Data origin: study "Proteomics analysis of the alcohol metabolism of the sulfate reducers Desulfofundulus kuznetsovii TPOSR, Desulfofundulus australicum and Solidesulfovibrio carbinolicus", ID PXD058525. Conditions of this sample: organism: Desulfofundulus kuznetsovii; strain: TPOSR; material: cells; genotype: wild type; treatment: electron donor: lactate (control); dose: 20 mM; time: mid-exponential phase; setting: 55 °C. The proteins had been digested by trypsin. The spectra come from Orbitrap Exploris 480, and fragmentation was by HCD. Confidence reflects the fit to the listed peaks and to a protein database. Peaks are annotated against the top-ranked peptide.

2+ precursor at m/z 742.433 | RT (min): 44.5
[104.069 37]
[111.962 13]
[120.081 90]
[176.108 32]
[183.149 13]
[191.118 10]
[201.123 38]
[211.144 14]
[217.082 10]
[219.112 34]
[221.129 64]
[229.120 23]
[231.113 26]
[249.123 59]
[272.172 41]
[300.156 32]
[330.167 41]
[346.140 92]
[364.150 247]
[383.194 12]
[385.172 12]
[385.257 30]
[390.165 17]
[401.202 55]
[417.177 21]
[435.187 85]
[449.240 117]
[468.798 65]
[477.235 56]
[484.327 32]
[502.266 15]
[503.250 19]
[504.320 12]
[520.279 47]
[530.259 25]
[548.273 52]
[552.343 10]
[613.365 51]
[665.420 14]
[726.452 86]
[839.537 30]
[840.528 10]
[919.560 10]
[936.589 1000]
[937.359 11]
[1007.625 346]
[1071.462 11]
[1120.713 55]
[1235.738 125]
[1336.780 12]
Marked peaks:
120.081	imm F
183.149	int(PI-CO)
201.123	int(DI-CO)
211.144	int(PI)
217.082	int(TD)
221.129	a2
229.120	int(DI)
231.113	b2-H2O
249.123	b2
272.172	y2
300.156	int(DIA)
330.167	int(TDI)
346.140	b3-H2O
364.150	b3
385.257	y3
401.202	int(TDIA)
449.240	a4
468.798	y8++
477.235	b4
484.327	y4
504.320	y9++
520.279	a5
530.259	b5-H2O
548.273	b5
552.343	y10-NH3++
613.365	y5
665.420	int(PILEVL)
726.452	y6
839.537	y7
919.560	y8-NH3
936.589	y8
1007.625	y9
1120.713	y10
1235.738	y11
1336.780	y12
Best match: FTDIAPILEVLPR
Match probability: 99%
Modifications: none | Molecular formula: C70H114N16O19 | Calculated mass: 1482.8446 Da | Share of listed intensity explained: 90% | Bonds covered: 11 of 12 | Protein match: Iron-sulfur cluster-binding protein (SAMN02745219_00336, A0A1M6B7J8) | Protein positions: 243-255 | Residues the ladder does not order: P12-R13